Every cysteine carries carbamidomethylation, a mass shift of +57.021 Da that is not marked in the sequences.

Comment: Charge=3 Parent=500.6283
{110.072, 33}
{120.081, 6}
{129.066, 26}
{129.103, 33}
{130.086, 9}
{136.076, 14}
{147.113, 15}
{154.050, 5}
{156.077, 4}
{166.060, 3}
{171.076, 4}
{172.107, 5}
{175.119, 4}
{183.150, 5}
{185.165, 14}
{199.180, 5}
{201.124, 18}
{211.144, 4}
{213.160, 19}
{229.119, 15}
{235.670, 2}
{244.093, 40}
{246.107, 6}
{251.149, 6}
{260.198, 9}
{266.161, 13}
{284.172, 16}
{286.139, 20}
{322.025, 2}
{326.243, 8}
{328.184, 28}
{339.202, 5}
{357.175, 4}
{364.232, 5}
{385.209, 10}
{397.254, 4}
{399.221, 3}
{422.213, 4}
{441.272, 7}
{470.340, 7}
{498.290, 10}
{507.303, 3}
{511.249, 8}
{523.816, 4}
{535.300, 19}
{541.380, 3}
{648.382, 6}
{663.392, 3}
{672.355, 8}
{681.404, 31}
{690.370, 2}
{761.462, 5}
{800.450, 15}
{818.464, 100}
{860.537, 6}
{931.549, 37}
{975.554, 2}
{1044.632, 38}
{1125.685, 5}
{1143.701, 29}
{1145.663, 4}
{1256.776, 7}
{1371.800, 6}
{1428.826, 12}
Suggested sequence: AGDLVLIHGNLLHK, probability 99%
Explained intensity: 72% | Backbone bonds with an ion: 11 of 13 | Species: Verticillium dahliae | Residues whose order the peaks leave open: G9-L11
Annotation:
110.072 H immonium
129.066 b_2
129.103 y_1-H2O
130.086 y_1-NH3
147.113 y_1
185.165 int(LV-CO)
201.124 int(DL-CO)
213.160 int(LV)
229.119 int(DL)
244.093 b_3
251.149 int(IH)
266.161 y_2-H2O
284.172 y_2
286.139 int(GDL)
326.243 int(LVL)
357.175 b_4
364.232 int(LIH)
385.209 int(GDLV)
397.254 y_3
422.213 int(IHGN)
441.272 int(DLVL)
681.404 y_6
818.464 y_7
931.549 y_8
1044.632 y_9
1143.701 y_10
1256.776 y_11
1371.800 y_12
1428.826 y_13

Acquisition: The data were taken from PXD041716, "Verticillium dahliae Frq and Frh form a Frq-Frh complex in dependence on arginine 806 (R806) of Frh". The specimen is from Verticillium dahliae JR2. Sample conditions: strain: JR2; material: mycelium; medium: simulated xylem medium; time: 2 days; extract: GFP pull-down eluate. Enzyme used for proteolysis: trypsin. Instrument: Q Exactive HF. These are deconvoluted peaks, so an ion of higher charge, the precursor included, can appear at its 1+ m/z.